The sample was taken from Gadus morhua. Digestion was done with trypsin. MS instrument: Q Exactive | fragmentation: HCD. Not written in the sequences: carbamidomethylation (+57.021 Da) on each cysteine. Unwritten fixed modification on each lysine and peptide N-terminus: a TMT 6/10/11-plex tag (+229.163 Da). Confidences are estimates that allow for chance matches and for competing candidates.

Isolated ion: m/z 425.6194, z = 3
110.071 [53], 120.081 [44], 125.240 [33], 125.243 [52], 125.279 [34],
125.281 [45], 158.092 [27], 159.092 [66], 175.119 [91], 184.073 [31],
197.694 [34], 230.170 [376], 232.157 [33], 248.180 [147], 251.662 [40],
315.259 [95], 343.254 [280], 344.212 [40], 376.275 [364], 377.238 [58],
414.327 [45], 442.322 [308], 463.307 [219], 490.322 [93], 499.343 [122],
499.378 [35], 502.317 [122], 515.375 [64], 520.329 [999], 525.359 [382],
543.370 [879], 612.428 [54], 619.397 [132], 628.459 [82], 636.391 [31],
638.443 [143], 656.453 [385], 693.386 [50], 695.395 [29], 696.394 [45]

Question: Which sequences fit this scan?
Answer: LVTLVGSK - 99%

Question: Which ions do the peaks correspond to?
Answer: whole tag 230.170; y2²⁺ 232.157; y3-H2O²⁺ 251.662; a1 315.259; b1 343.254; y1 376.275; a2 414.327; b2 442.322; y2 463.307; y3-H2O 502.317; a3 515.375; y3 520.329; b3-H2O 525.359; b3 543.370; y4 619.397; a4 628.459; b4-H2O 638.443; b4 656.453

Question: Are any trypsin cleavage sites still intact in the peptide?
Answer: Missed cleavages: none.

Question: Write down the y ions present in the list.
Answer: y1, y2, y3 and y4.

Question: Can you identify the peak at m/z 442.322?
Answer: Ion b2 is the peak at m/z 442.322: the first 2 residues (LV), charge 1+.

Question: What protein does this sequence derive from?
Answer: Proteasome subunit alpha type (psma1, A0A8C5A1U5), residues 137 to 144.